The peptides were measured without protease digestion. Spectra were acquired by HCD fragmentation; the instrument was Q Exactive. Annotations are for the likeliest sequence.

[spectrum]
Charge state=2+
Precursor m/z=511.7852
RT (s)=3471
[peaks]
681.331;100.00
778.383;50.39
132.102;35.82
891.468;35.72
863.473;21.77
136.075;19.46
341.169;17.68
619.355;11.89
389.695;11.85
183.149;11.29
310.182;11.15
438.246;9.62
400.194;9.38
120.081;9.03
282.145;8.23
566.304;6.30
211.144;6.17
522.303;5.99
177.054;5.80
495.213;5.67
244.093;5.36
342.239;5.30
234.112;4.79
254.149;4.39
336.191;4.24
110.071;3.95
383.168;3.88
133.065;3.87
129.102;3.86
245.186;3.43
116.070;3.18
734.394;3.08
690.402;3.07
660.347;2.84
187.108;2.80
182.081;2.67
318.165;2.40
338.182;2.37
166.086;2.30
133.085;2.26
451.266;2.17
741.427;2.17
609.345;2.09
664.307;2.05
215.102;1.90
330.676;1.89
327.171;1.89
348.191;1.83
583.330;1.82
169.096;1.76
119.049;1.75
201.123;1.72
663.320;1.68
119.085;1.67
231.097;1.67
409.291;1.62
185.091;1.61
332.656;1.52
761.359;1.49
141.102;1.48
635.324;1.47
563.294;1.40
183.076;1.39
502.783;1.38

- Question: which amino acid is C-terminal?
  L/I = leucine or isoleucine.

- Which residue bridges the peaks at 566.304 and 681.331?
  The step is 115.027; aspartate (D) has residue mass 115.027 and matches it.

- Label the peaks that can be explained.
  132.102 y1
183.076 b2
183.149 internal PL-CO
211.144 internal PL
244.093 internal QD
245.186 y2
254.149 a3
282.145 b3
332.656 b6-NH3++
341.169 b6++
342.239 y3
389.695 b7++
400.194 internal RQD
438.246 b4
502.783 p-H2O++
566.304 b5
663.320 b6-H2O
664.307 b6-NH3
681.331 b6
741.427 y6
761.359 b7-NH3
778.383 b7
863.473 a8
891.468 b8

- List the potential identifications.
  [-17.0265]-QAVRQDPLL [confident]

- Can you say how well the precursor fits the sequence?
  Error +0.2 ppm vs. calculated m/z 511.7851.